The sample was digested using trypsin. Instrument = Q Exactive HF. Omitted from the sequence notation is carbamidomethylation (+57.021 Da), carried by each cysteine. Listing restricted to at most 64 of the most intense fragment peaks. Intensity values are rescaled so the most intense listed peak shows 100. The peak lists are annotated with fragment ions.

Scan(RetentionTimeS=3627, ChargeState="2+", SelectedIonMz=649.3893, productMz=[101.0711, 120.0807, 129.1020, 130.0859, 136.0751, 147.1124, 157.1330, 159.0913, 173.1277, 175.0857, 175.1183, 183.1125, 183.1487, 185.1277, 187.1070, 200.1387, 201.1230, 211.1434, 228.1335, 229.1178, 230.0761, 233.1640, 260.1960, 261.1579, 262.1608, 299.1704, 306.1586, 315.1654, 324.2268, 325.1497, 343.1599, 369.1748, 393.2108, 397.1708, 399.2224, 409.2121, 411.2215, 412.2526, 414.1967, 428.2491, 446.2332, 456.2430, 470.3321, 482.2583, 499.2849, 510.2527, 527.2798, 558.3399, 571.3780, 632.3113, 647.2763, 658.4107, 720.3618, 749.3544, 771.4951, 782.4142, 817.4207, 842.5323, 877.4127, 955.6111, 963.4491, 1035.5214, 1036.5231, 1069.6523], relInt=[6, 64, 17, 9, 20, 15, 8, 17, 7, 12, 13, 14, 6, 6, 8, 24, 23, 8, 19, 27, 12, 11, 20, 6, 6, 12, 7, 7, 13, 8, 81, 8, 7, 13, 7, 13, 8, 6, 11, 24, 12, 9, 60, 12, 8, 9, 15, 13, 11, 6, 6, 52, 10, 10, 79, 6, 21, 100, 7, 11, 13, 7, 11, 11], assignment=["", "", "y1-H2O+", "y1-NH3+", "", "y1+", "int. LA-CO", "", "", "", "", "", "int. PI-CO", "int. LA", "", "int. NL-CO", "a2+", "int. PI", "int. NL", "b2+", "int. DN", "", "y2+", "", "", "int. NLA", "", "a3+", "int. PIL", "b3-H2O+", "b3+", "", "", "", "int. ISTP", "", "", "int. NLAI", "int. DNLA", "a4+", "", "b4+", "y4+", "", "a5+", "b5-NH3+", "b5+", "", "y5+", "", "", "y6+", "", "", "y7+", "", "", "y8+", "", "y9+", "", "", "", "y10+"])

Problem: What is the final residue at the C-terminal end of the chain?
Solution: K, that is, lysine.

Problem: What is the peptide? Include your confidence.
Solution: LDNLAISTPILK
Certainty: 0.99
Other possibilities: nothing close

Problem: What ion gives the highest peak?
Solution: That peak, m/z 842.5323, is y8+: the last 8 residues (AISTPILK), charge 1+.

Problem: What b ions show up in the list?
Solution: b2, b3, b4 and b5.

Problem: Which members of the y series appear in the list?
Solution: y1, y2, y4, y5, y6, y7, y8, y9 and y10.

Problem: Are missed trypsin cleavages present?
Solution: There are none.